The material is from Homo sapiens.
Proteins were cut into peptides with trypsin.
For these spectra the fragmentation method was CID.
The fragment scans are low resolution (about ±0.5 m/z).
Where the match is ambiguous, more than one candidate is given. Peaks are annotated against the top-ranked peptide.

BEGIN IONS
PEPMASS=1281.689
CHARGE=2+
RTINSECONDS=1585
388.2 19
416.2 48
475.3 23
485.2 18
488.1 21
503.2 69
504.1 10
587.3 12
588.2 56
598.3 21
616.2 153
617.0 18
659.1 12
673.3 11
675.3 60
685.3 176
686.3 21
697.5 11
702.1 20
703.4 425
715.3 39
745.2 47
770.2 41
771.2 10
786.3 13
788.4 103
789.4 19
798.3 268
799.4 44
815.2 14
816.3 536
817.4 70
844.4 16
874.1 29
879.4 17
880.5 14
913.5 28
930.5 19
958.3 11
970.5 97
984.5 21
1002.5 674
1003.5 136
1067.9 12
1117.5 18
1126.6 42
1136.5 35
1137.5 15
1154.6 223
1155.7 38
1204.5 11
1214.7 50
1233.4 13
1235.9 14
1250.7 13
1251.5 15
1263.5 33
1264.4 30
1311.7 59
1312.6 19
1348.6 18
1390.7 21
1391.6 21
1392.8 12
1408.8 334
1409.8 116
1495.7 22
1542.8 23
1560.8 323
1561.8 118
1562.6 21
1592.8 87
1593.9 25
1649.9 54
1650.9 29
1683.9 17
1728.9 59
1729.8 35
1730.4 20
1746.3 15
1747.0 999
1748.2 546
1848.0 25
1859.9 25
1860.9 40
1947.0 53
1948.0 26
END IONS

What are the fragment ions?
y9 = 1002.5; y11 +PD = 1214.7; y12 +P = 1311.7; y13 +P = 1408.8; y14 +S = 1495.7; y15 +P = 1592.8; y16 +G = 1649.9; y17 +P = 1747.0; y17++ = 874.1; y18 +L = 1859.9; y19 +S = 1947.0; b2 +[+229.1629]-GE = 416.2; b3 +S = 503.2; b4 +L = 616.2; b5 +S = 703.4; b6 +L = 816.3; b7 +P = 913.5; b8 +G = 970.5; b10 +PS = 1154.6; b14 = 1560.8; b17 +GTE = 1848.0; y9-H2O = 984.5; y13-H2O = 1390.7; y17-H2O = 1728.9; b3-H2O = 485.2; b4-H2O = 598.3; b5-H2O = 685.3; b6-H2O = 798.3; b10-H2O = 1136.5; b14-H2O = 1542.8; a3 = 475.3; a4 = 588.2; a5 = 675.3; a10 = 1126.6; b3 M+1 = 504.1; b6 M+1 = 817.4; y9 M+1 = 1003.5; b10-H2O M+1 = 1137.5; b10 M+1 = 1155.7; y12 M+1 = 1312.6; y13-H2O M+1 = 1391.6; y13 M+1 = 1409.8; b14 M+1 = 1561.8; y15 M+1 = 1593.9; y16 M+1 = 1650.9

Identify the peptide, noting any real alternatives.
[+229.1629]-GESLSLPGPSPPPDGTEQVIISR (prob. 99%)

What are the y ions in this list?
y9, y11, y12, y13, y14, y15, y16, y17, y18 and y19.

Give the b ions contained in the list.
b2, b3, b4, b5, b6, b7, b8, b10, b14 and b17.

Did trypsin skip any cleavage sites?
No site was missed.